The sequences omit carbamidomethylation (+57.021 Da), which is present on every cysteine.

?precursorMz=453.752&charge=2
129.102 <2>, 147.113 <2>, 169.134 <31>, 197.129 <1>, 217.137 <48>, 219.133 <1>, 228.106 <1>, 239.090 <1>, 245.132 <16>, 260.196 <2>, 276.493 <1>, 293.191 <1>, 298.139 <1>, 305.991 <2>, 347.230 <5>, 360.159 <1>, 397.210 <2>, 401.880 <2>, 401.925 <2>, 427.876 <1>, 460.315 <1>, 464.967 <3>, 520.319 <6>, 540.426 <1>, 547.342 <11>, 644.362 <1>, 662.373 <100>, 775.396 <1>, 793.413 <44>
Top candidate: LMDSLSLK, probability 99%
Elemental formula: C39H71N9O13S
Explained intensity: 80%
Order not fixed by the main ion series: none
What each peak is: 129.10 is y1-H2O | 147.11 is y1 | 217.14 is a2 | 245.13 is b2 | 260.20 is y2 | 347.23 is y3 | 360.16 is b3 | 397.21 is y7(2+) | 460.32 is y4 | 547.34 is y5 | 644.36 is y6-H2O | 662.37 is y6 | 775.40 is y7-H2O | 793.41 is y7

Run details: Sample organism: Homo sapiens. Method used for fragmentation: HCD.